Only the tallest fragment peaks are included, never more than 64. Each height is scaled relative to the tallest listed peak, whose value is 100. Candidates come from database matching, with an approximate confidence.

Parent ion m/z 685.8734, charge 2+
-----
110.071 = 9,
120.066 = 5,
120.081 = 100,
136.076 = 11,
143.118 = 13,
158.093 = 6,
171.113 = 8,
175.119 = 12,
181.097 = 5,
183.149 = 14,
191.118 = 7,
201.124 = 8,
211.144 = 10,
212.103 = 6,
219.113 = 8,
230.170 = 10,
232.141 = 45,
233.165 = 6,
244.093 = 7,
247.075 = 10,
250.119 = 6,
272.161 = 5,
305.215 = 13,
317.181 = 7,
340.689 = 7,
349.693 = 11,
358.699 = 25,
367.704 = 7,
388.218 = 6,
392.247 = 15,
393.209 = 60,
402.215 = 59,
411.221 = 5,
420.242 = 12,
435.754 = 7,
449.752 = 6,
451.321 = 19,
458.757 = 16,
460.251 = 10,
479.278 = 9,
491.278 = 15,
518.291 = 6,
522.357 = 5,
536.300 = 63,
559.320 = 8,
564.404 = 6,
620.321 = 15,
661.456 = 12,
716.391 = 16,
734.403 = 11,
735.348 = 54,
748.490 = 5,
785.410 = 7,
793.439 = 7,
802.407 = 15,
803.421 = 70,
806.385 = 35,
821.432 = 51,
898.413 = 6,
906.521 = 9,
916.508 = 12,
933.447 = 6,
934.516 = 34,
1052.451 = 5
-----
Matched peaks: 120.081 (immonium F) | 803.421 (b6-H2O) | 536.300 (b3) | 821.432 (b6) | 934.516 (b7) | 716.391 (b5-H2O) | 392.247 (b1) | 305.215 (cleaved tag) | 916.508 (b7-H2O) | 734.403 (b5) | 479.278 (b2) | 906.521 (a7) | 201.124 (y2-H2O) | 793.439 (a6) | 518.291 (b3-H2O) | 120.066 (y1) | 272.161 (y3-H2O)
Sequence: (tmtpro)-SSGPTSLFAVT
Posterior probability: 0.99
Other contenders: nothing close
Mods: a TMTpro tag on the N-terminus | Chemical formula: C55[13C]7H100N12[15N]2O20 | Precursor mass error: -6.7 ppm | Share of listed intensity explained: 40% | Bonds covered: 7 of 10 | Protein: Heterogeneous nuclear ribonucleoprotein U (HNRNPU, Q00839) | Location: 187-197 | Neutral mass: 1369.732 Da | Specificity: one end was not made by the enzyme | Residues the ladder does not order: P4-T5, F8-V10

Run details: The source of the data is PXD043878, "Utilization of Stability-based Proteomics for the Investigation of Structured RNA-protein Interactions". Material from Homo sapiens was analysed. Sample conditions: strain: LNCaP; material: nuclear lysate. enzyme=trypsin. Fragment spectra were generated by HCD and measured on Orbitrap Exploris 480.